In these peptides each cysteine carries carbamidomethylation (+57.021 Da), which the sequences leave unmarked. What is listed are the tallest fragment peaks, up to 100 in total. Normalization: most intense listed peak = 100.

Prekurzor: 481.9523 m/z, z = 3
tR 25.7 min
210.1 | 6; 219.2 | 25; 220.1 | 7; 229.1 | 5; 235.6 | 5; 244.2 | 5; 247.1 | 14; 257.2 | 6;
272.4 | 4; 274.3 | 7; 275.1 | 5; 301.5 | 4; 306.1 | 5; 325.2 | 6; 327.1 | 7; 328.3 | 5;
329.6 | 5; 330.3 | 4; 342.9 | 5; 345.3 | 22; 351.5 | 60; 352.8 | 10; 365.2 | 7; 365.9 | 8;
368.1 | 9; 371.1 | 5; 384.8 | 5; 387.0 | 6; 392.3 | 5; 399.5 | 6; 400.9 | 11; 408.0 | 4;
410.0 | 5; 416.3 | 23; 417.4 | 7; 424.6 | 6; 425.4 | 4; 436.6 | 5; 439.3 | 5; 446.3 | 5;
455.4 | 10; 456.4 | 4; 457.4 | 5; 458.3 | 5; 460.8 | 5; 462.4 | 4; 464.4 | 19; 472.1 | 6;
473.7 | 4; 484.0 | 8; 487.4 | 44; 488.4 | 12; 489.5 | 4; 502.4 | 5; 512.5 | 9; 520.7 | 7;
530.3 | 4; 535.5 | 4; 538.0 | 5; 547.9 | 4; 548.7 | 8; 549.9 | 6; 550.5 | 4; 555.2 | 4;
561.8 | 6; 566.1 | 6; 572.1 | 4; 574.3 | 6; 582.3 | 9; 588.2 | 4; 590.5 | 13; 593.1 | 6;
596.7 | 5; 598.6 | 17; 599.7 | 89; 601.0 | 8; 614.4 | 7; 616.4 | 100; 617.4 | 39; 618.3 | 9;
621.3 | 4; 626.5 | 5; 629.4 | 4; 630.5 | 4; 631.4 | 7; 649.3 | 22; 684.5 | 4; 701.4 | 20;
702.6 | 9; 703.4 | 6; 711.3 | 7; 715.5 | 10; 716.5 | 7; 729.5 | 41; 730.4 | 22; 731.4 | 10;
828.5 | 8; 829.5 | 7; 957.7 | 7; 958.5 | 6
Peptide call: FVVRNIVEAAAVR (99%)
Modified residues: none
Molecular formula: C65H110N20O17
Monoisotopic mass: 1442.8358 Da
Error: -0.5 ppm
Share of listed intensity explained: 44%
Backbone bonds with an ion: 8 of 12
Taxon: Caenorhabditis elegans
Residues the ladder does not order: V3-R4, N5-I6, V7-E8, V12-R13
Peak identities: 274.3 y2 | 345.3 y3 | 416.3 y4 | 487.4 y5 | 715.5 y7 | 599.7 y11²⁺ | 649.3 y12²⁺ | 247.1 b2 | 502.4 b4 | 729.5 b6 | 957.7 b8 | 590.5 y11-H2O²⁺ | 229.1 b2-H2O | 219.2 a2 | 616.4 y6 or b5 | 828.5 y8 or b7 | 417.4 y4 isotope | 488.4 y5 isotope | 730.4 b6 isotope

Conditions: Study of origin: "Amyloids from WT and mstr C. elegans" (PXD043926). Species of origin: Caenorhabditis elegans. Young adult worms homogenized in NP-40 lysis buffer, Benzonase-treated; insoluble pellet washed, amyloids recovered in water washes and salted out with 200 mM NaCl; trypsin and chymotrypsin digestion; Orbitrap Fusion Lumos LC-MS/MS. Recorded for this sample: strain: N2; genotype: wild type; material: whole worms; time: young adult; extract: amyloid enrichment (water-recovered, NaCl-precipitated insoluble fraction). Cleavage enzyme: trypsin. How were the spectra acquired? On Orbitrap Fusion Lumos, using HCD. Fragment tolerance: 0.5 m/z.